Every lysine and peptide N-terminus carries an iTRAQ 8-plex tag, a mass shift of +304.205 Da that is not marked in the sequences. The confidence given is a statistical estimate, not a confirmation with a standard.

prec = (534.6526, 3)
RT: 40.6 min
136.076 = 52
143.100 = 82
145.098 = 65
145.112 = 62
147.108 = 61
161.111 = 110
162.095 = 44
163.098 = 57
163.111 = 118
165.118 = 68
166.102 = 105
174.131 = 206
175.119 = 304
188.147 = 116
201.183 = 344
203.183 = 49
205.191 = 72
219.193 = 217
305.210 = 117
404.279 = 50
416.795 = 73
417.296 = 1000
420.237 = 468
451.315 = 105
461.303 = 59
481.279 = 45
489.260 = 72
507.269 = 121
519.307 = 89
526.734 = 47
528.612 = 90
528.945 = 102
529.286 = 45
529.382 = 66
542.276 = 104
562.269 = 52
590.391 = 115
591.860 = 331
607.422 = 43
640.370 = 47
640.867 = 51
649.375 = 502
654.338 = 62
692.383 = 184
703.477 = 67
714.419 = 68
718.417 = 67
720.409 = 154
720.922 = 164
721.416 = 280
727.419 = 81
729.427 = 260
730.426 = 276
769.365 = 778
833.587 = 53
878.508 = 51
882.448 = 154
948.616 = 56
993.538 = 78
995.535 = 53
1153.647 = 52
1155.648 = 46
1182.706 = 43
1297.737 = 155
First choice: DSFDIIKR, probability 0.99
Modifications: only the fixed ones; Formula: C58[13C]14H120N18[15N]2O20; Monoisotopic mass: 1600.9398 Da; From protein: Fibulin-1 (FBLN1, A0A3Q1MJB2); Taxon: Bos taurus
Peaks accounted for: 175.119 = y1, 305.210 = whole tag, 417.296 = y4++, 420.237 = b1, 489.260 = b2-H2O, 507.269 = b2, 590.391 = y2-NH3, 591.860 = y7++, 607.422 = y2, 654.338 = b3, 703.477 = y3-NH3, 714.419 = b7++, 769.365 = b4, 833.587 = y4, 882.448 = b5, 948.616 = y5, 995.535 = b6, 1182.706 = y7

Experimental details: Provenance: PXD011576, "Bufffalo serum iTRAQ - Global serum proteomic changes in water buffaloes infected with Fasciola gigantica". Taxonomy: Bos taurus. Sample conditions: material: serum; extract: abundant protein depletion (ProteoMiner), tryptic peptides. Enzyme used for proteolysis: trypsin. Precursors were fragmented using HCD; instrument: LTQ Orbitrap.